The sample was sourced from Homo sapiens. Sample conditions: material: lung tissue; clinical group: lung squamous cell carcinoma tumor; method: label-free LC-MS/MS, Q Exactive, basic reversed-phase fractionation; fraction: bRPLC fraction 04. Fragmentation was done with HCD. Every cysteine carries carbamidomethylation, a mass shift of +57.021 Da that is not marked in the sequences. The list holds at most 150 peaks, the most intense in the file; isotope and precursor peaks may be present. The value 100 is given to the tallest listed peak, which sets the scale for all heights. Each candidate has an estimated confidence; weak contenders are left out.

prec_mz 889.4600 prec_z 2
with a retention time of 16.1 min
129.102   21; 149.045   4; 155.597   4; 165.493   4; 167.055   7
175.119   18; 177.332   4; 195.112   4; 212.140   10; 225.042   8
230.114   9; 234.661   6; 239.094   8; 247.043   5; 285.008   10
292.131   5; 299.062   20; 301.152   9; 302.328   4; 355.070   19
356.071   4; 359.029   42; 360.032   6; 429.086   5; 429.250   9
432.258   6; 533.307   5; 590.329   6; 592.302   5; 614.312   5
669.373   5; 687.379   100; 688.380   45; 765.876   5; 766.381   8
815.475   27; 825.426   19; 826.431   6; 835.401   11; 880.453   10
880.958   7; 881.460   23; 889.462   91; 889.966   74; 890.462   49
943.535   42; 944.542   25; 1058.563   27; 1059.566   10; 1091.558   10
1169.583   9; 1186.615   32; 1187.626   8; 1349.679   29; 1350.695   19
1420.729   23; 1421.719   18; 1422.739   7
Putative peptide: KTQAYQDQKPGTSGLR - confident, 99%
PTMs: none
Theoretical neutral mass: 1776.9119 Da
Intensity explained: 74%
Backbone bonds with an ion: 12 of 15
Source protein: Phosphoglucomutase-1 (PGM1, P36871)
Protein's organism: Homo sapiens
Measured neutral mass: 1776.905 Da
Peak annotations:
mz,ion
175.119,y1+
432.258,y4+
533.307,y5+
590.329,y6+
687.379,y7+
815.475,y8+
943.535,y9+
1058.563,y10+
1186.615,y11+
1349.679,y12+
1420.729,y13+
825.426,y15++
429.250,b4+
592.302,b5+
835.401,b7+
1091.558,b9+
669.373,y7-H2O+
1169.583,y11-NH3+
765.876,y14-H2O++
766.381,y14-NH3++
212.140,b2-H2O+
614.312,b11-H2O++
880.453,prec-H2O++
889.462,prec++
230.114,internal-TQ
292.131,internal-YQ
301.152,internal-TQA
688.380,y7+ 13C
880.958,prec-H2O++ 13C
889.966,prec++ 13C
890.462,prec++ 13C2
944.542,y9+ 13C
1059.566,y10+ 13C
1187.626,y11+ 13C